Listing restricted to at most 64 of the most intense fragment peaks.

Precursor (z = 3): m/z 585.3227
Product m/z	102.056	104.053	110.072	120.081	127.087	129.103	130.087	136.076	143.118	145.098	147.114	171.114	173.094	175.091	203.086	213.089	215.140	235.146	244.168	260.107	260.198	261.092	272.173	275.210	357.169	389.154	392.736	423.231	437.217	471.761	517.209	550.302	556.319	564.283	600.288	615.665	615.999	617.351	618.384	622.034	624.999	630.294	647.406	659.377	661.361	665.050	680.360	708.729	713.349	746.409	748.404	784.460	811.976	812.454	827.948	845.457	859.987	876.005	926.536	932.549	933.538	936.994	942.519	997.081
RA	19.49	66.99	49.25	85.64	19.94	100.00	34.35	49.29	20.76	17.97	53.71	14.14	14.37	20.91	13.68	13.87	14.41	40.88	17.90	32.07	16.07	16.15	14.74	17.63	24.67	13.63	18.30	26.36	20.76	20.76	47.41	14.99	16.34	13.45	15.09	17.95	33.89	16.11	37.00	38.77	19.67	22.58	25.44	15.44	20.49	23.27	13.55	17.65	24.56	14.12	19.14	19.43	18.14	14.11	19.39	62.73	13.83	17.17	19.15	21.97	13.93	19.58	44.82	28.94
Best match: VYGIHELPDIEEVIK
Confidence in the match: 0.99
Precursor error: +9.4 ppm
Explained intensity: 36%
Cleavages seen: 8 of 14
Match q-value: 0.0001
Protein match: Alkyl hydroperoxide reductase subunit C-like protein (DEACI_2632, A0A8S0X5W7)
Residues: 135-149
Taxon: Acididesulfobacillus acetoxydans
Measured neutral mass: 1752.946 Da
Peak identities: 102.056 (E immonium); 110.072 (H immonium); 129.103 (y1-H2O); 130.087 (y1-NH3); 136.076 (Y immonium); 147.114 (y1); 235.146 (a2); 260.198 (y2); 423.231 (y7²⁺); 437.217 (internal GIHE); 471.761 (y8²⁺); 617.351 (y5); 661.361 (y11²⁺); 746.409 (y13²⁺); 827.948 (y14²⁺); 845.457 (y7); 942.519 (y8)

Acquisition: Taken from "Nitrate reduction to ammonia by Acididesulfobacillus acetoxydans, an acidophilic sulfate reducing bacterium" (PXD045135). The sample derives from Acididesulfobacillus acetoxydans. The sample: strain: DSM 29876; material: cells; medium: anoxic basal medium with glycerol and yeast extract; time: mid-exponential phase; treatment: nitrate as electron acceptor (20 mM nitrate). The digest was prepared with trypsin. MS2 spectra: HCD, acquired on Orbitrap Exploris 480.